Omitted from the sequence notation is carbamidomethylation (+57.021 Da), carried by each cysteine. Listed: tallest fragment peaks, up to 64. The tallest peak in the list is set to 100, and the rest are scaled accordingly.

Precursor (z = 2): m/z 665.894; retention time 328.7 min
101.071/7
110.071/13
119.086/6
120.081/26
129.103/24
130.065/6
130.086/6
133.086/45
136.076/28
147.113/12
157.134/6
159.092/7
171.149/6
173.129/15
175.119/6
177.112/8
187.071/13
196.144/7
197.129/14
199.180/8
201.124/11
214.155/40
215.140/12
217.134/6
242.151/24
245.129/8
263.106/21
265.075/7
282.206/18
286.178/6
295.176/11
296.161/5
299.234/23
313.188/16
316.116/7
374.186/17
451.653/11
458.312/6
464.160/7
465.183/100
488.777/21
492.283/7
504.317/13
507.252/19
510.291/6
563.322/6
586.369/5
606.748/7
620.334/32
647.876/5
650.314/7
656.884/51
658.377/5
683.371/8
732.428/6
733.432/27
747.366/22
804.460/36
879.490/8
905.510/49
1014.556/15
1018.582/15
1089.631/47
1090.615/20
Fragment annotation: {"101.07": "a1", "175.12": "y1", "214.16": "a2", "242.15": "b2", "245.13": "y2-17", "286.18": "internal-ALT", "295.18": "b3-18", "296.16": "b3-17", "313.19": "b3", "507.25": "y5", "510.29": "b5-17", "620.33": "y6", "656.88": "prec-18(2+)", "733.43": "y7", "804.46": "y8", "905.51": "y9", "1018.58": "y10", "1089.63": "y11"}
Top hit: QIALTAILSSASR
Estimated probability: 99%
Other possibilities: n/a
Mods: none
Molecular formula: C57H103N17O19
Monoisotopic mass: 1329.7616 Da
Bond coverage: 8 of 12
Source protein: Cyclin-H (CCNH, P51946)
Residues: 211-223
Protein's organism: Homo sapiens
Neutral mass: 1329.773 Da

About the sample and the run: Biological source: Homo sapiens. Recorded for this sample: extract: multidrug inhibitor bead kinase enrichment; method: 2 m monolithic silica-C18 column, Q Exactive. Method used for fragmentation: HCD.